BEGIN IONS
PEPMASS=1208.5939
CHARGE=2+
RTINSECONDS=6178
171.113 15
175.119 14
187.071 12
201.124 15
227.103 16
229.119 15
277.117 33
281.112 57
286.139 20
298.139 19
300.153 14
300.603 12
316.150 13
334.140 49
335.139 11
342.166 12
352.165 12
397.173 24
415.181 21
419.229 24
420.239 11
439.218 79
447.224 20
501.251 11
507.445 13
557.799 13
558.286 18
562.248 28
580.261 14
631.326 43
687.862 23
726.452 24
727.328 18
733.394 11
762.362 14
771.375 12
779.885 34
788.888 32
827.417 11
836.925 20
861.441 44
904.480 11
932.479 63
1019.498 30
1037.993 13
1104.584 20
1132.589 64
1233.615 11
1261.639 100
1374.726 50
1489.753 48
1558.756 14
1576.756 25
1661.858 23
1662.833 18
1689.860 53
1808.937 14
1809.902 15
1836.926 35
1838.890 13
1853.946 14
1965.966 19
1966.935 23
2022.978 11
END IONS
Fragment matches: y(2) 281.112, y(5) 580.261, y(6) 727.328, b(7) 733.394, b(8) 861.441, b(9) 932.479, b(10) 1019.498, b(11) 1132.589, b(12) 1261.639, b(12)^2 631.326, b(13) 1374.726, b(13)^2 687.862, b(14) 1489.753, b(15) 1576.756, b(15)^2 788.888, b(16) 1689.860, b(17) 1836.926, b(18) 1965.966, b(19) 2022.978, y(5)-H2O 562.248, b(11)-H2O^2 557.799, b(11)-NH3^2 558.286, b(15)-H2O 1558.756, b(15)-H2O^2 779.885, b(16)-NH3^2 836.925, a(9) 904.480, a(16) 1661.858, a(17) 1808.937, internal GI 171.113, internal EG 187.071, internal LS 201.124, internal ID 229.119, internal FE 277.117, internal GID 286.139, internal IDS-H2O 298.139, internal EGI 300.153, internal IDS 316.150, internal FEG 334.140, internal EGID 415.181, internal LFEG 447.224
Suggested sequence: RTLSSSTQASLEIDSLFEGIDF (confidence 0.99)
Modified residues: none | Error: -3.0 ppm | Bonds covered: 14 of 21 | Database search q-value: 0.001 | Protein match: Heat shock 70 kDa protein 1A (HSPA1A, P0DMV8) | Specificity: one end was not made by the enzyme

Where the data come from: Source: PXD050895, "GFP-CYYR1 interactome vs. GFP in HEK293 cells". The specimen is from Homo sapiens. The sample: strain: HEK293; material: cell lysate; extract: GFP-Trap affinity pull-down. Enzyme used for proteolysis: trypsin. Spectra were acquired by HCD fragmentation; the instrument was Q Exactive HF-X.